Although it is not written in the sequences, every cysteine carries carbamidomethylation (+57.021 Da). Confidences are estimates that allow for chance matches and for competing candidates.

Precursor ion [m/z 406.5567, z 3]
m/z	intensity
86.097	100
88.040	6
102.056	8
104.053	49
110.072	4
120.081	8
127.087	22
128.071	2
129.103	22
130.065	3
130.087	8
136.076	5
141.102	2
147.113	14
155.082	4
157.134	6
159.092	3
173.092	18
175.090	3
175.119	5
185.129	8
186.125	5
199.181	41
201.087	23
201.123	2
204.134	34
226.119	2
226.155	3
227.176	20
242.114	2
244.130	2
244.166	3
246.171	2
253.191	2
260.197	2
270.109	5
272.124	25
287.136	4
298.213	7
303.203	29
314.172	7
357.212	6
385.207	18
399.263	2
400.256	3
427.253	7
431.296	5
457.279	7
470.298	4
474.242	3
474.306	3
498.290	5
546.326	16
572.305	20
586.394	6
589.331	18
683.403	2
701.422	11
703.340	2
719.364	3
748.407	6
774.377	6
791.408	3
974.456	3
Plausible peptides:
#1 LIAEAMDK[Carbamyl]VGK - 0.90
Mods: carbamylation on K8 | Formula: C52H92N14O17S | Calculated mass: 1216.6486 Da | Explained intensity: 78% | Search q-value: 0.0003 | Residues the ladder does not order: none
Fragment ions:
147.11 → y1
204.13 → y2
303.20 → y3
474.31 → y4
589.33 → y5
791.41 → y7
227.18 → b2
298.21 → b3
427.25 → b4
498.29 → b5
129.10 → y1-H2O
130.09 → y1-NH3
186.13 → y2-H2O
457.28 → y4-NH3
572.31 → y5-NH3
703.34 → y6-NH3
774.38 → y7-NH3
974.46 → y9-NH3
199.18 → a2
399.26 → a4
470.30 → a5
157.13 → int(IA-CO)
173.09 → int(AE-CO)
185.13 → int(IA)
201.09 → int(AE)
272.12 → int(AEA)
287.14 → int(DK[Carbamyl])
314.17 → int(IAE)
385.21 → int(IAEA)
86.10 → immonium L/I
88.04 → immonium D
102.06 → immonium E
104.05 → immonium M

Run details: The sample material stems from Enterobacter cloacae. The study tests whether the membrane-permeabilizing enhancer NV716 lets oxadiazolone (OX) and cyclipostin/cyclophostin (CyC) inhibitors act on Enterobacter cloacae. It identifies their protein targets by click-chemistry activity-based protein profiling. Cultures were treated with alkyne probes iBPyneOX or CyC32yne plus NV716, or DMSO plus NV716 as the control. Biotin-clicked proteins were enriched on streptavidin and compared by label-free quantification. The sample: strain: ATCC 23355; material: cell lysate; extract: streptavidin enrichment of click-labelled proteins. Proteolysis: trypsin. The spectra were recorded on Q Exactive Plus. Where isotope peaks gave a fragment's charge, it was converted to its singly charged m/z.